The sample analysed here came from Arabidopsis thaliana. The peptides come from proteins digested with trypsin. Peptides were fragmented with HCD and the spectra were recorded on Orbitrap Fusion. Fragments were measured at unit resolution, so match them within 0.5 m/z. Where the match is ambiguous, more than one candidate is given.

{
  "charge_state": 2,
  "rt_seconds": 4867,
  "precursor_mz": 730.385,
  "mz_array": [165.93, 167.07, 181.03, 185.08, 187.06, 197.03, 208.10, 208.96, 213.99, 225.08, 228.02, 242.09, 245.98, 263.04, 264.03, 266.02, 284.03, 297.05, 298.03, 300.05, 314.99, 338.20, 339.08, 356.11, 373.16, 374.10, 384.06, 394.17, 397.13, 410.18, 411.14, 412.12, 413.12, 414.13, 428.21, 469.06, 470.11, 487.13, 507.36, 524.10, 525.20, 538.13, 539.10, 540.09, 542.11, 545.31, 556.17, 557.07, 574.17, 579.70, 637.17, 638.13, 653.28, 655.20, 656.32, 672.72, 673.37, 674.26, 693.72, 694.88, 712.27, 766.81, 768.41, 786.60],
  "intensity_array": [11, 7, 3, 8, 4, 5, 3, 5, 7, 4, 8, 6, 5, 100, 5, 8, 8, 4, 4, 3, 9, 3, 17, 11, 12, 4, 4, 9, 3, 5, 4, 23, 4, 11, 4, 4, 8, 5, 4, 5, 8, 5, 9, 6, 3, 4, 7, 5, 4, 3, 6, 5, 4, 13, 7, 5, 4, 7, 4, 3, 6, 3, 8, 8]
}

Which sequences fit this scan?
QINMSVLPSVQPF
Conf.: confident
Lower-ranked matches: none

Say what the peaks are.
ion	m/z
y1	165.93
y2	263.04
y6	674.26
b2	242.09
b3	356.11
b4	487.13
b5	574.17
b6	673.37
y3-H2O	373.16
b2-NH3	225.08
b3-H2O	338.20
b3-NH3	339.08
b4-H2O	469.06
b4-NH3	470.11
b5-H2O	556.17
b6-H2O	655.20
b7-H2O	768.41
a2	213.99

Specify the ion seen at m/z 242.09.
m/z: 242.09 | Ion: b2 | Description: the first 2 residues (QI), charge 1+

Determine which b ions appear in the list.
b2, b3, b4, b5 and b6.

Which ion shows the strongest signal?
Ion y2 is the peak at m/z 263.04: the last 2 residues (PF), charge 1+.

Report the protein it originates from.
Probable UDP-N-acetylglucosamine--peptide N-acetylglucosaminyltransferase SEC (SEC, Q9M8Y0), residues 528 to 540 (other genes whose proteins hold it: 3).